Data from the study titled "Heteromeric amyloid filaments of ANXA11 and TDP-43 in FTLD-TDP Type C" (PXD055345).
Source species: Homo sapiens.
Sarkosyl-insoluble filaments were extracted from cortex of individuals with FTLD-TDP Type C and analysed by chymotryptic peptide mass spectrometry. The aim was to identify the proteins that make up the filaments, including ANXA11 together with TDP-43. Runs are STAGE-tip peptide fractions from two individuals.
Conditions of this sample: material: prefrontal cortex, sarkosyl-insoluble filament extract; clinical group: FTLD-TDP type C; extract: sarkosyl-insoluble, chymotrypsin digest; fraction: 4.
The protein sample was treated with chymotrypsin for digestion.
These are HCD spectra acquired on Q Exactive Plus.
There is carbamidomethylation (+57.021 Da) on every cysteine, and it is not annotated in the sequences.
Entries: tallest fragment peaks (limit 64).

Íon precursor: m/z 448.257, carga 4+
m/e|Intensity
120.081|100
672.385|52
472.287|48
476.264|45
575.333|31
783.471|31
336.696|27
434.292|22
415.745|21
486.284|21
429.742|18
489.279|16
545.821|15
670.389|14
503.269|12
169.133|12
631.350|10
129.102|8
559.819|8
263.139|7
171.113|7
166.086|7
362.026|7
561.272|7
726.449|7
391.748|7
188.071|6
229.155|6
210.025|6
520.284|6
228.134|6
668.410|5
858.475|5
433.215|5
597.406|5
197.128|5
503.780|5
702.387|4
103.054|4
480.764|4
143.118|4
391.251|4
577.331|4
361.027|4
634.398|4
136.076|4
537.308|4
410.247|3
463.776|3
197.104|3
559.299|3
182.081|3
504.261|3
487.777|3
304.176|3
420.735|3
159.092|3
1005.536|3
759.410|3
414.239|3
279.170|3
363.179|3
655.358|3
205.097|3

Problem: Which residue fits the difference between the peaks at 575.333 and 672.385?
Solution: Subtraction gives 97.052, which matches the residue mass of proline (P) (97.053).

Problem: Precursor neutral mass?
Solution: Neutral mass = 4 × (m/z − 1.00728) = 1788.999 Da.

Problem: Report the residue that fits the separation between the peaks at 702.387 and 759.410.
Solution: The gap is 57.023, which matches glycine (G), residue mass 57.021.

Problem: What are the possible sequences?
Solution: TSRSAKAGVIFPVGRML (0.99)

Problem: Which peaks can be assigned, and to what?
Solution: y2 at 263.139, y4 at 476.264, y5 at 575.333, y6 at 672.385, y6 2+ at 336.696, b6 at 631.350, b7 at 702.387, b8 at 759.410, b9 at 858.475, b9 2+ at 429.742, b10 2+ at 486.284, b11 2+ at 559.819, y6-NH3 at 655.358, b9-H2O 2+ at 420.735, int(PV-CO) at 169.133, int(PV) at 197.128, int(AGV) at 228.134, int(PVGR) at 410.247, imm. F at 120.081

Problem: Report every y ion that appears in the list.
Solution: y2, y4, y5 and y6.

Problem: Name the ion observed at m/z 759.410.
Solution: The peak at m/z 759.410 is b8: the first 8 residues (TSRSAKAG), charge 1+.

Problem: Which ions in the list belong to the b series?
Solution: b6, b7, b8, b9, b10 and b11.

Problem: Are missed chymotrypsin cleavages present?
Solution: No missed sites.